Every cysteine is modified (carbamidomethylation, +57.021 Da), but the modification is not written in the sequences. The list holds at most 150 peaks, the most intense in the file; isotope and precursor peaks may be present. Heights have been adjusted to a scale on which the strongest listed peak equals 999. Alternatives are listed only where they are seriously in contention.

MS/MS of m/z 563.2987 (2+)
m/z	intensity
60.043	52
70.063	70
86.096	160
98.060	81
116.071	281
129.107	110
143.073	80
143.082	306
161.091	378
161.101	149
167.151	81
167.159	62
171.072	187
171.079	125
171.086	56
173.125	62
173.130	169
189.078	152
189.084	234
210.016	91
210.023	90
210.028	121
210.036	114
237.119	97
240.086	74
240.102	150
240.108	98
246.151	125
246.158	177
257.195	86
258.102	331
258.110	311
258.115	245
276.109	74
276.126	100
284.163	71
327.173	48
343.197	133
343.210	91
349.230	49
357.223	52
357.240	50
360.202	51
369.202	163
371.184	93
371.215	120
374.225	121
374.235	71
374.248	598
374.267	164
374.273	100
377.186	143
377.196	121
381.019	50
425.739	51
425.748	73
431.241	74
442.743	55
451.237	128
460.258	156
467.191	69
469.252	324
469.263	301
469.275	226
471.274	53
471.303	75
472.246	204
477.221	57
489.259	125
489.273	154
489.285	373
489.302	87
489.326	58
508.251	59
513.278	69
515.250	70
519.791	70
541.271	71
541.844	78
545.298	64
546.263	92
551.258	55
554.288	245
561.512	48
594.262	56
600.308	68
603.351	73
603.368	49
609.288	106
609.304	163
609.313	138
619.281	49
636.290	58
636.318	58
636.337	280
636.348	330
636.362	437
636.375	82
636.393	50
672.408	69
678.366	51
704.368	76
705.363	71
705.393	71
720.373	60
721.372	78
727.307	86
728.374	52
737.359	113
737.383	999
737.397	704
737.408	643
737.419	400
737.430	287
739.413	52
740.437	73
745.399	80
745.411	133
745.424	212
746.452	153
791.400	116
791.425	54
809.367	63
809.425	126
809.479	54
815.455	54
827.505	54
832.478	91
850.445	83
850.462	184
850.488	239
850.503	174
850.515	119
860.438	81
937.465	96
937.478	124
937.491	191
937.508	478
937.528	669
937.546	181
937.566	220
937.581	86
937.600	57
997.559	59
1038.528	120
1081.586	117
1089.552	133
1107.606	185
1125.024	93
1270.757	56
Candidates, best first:
* STSLTFDARK (0.99)
Modified residues: none; Calculated mass: 1124.5826 Da; Bond coverage: 7 of 9; Organism: Streptomyces globisporus; Observed mass: 1124.583 Da
Peak labels: 86.096 is Imm-L/I, 161.091 is a2, 171.079 is b2-H2O, 189.084 is b2, 258.110 is b3-H2O, 357.223 is y3-NH3, 360.202 is y6-H2O 2+, 369.202 is y6 2+, 374.248 is y3, 425.748 is y7 2+, 460.258 is y8-H2O 2+, 469.263 is y8 2+, 471.274 is y4-H2O, 472.246 is b5-H2O, 489.273 is y4, 519.791 is y9 2+, 554.288 is parent-H2O 2+, 636.348 is y5, 720.373 is y6-NH3, 737.397 is y6, 832.478 is y7-H2O, 850.488 is y7, 937.508 is y8

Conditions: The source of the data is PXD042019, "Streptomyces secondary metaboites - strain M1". Material from Streptomyces globisporus was analysed. A Streptomyces globisporus isolate (strain M1) from the rhizosphere of a traditional medicinal plant was characterised as a source of antimicrobial secondary metabolites. Its intracellular proteome from mycelium of a three-day broth culture was profiled by a single label-free shotgun proteomics run. Conditions of this sample: strain: M1 (rhizosphere isolate); material: mycelium (intracellular proteins); time: 3 days; extract: tryptic/Lys-C peptides of TCA-precipitated protein. The digesting enzyme was trypsin. What were the spectra measured on? TripleTOF 5600.